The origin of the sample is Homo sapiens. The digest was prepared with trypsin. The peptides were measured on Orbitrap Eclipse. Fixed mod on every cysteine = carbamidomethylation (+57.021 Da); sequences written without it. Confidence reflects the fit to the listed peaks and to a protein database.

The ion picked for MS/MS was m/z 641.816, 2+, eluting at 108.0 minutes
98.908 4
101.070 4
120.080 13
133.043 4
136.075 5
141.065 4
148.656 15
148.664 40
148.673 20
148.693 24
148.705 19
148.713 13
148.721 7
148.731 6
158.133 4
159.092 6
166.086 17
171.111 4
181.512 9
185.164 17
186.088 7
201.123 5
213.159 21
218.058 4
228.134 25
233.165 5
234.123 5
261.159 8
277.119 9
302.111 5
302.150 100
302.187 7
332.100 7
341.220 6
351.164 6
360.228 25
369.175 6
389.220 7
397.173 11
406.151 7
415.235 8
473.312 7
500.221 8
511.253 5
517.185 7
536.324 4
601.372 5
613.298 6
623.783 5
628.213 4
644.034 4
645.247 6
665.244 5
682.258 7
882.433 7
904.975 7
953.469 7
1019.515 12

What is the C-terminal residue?
Phenylalanine, F.

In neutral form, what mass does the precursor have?
The neutral mass is 1281.617 Da, from (m/z − 1.00728) × 2.

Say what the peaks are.
| m/z | ion |
|---|---|
| 101.070 | immonium Q |
| 120.080 | immonium F |
| 133.043 | immonium C(cam) |
| 166.086 | y1 |
| 185.164 | a2 |
| 213.159 | b2 |
| 277.119 | y2-NH3 |
| 332.100 | internal-GGGC |
| 351.164 | y3 |
| 360.228 | b3 |
| 389.220 | internal-FLQ |
| 473.312 | b4 |
| 601.372 | b5 |
| 682.258 | y7 |

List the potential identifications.
VIFLQGGGCGQF
Probability: 99%
Other possibilities: -